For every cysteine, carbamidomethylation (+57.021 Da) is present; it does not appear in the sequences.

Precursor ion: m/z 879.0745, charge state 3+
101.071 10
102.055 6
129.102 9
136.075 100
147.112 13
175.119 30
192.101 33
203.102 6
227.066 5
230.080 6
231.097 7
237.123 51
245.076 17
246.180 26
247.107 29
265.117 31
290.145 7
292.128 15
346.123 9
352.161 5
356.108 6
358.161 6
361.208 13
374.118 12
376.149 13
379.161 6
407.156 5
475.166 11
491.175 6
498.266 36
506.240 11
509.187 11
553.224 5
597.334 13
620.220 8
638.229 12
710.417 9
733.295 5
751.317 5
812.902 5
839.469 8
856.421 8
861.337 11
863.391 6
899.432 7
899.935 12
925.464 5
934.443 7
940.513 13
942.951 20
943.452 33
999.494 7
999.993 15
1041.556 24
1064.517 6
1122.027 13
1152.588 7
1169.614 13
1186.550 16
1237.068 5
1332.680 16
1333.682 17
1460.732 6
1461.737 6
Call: YTEDEISSSYQYQTTELVHDVK
Match probability: 99%
Modifications: none
Chemical formula: C115H171N27O44
Precursor error: +1.6 ppm
Explained intensity: 80%
Bonds covered: 16 of 21
Measured neutral mass: 2634.202 Da
Order not shown by the fragments: Y1-T2, E3-D4, S8-Y10, T15-E16
Fragment annotation: 101.071 imm(Q) | 102.055 imm(E) | 129.102 y1-18 | 136.075 imm(Y) | 147.112 y1 | 203.102 internal TT | 227.066 internal ED-18 | 231.097 internal TE | 237.123 a2 | 245.076 internal ED | 246.180 y2 | 247.107 b2-18 | 265.117 b2 | 292.128 internal YQ | 346.123 internal TED | 352.161 internal VHD | 356.108 internal EDE-18 | 358.161 internal DEI | 361.208 y3 | 374.118 internal EDE | 376.149 b3-18 | 379.161 internal SYQ | 475.166 internal TEDE | 491.175 b4-18 | 498.266 y4 | 509.187 b4 | 597.334 y5 | 620.220 b5-18 | 638.229 b5 | 710.417 y6 | 733.295 b6-18 | 751.317 b6 | 899.432 y15^2 | 899.935 y15^2 13C | 934.443 y16-17^2 | 940.513 y8 | 942.951 y16^2 | 943.452 y16^2 13C | 999.494 y17^2 | 999.993 y17^2 13C | 1041.556 y9 | 1152.588 y10-17 | 1169.614 y10 | 1332.680 y11 | 1333.682 y11 13C | 1460.732 y12 | 1461.737 y12 13C

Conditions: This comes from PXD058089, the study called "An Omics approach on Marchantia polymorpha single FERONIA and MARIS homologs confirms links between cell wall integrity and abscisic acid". organism=Marchantia polymorpha. Recorded for this sample: run type: fraction series; material: thallus with rhizoids; pooled conditions: Tak-1, Tak-2, Mpfer-1, Mpmri-1; extract: strong cation exchange fractionation; fraction: SCX fraction 6. Proteolysis was carried out with trypsin. Fragmentation by HCD; spectra measured on Q Exactive Plus.